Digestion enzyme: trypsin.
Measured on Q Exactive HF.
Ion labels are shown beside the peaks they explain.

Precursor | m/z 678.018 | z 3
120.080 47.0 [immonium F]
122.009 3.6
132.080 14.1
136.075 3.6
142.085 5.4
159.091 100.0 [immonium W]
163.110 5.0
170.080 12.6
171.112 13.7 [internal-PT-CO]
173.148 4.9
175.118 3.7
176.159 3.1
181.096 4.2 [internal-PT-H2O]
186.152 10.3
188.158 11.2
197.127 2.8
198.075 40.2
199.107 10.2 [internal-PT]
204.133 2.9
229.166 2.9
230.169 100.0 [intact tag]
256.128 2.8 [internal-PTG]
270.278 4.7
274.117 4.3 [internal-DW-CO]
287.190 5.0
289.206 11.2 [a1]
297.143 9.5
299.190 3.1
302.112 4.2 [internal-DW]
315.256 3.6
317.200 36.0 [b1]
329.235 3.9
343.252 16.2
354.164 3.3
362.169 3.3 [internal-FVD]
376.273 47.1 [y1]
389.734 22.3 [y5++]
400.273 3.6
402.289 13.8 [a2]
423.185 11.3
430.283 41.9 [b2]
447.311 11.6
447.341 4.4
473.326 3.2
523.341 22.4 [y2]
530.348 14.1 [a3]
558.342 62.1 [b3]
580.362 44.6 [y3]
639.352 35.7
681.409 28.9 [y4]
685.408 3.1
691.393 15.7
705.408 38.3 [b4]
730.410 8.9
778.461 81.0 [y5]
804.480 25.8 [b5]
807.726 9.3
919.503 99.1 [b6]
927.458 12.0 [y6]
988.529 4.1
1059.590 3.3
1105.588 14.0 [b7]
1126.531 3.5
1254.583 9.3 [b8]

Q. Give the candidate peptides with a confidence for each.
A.
1) [+229.1629]-SIQFVDWC[+45.9877]PTGFK[+229.1629] [0.99]

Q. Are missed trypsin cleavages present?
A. Zero missed sites.

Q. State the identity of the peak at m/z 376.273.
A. The ion at m/z 376.273 is y1, corresponding to the last residue (K), charge 1+.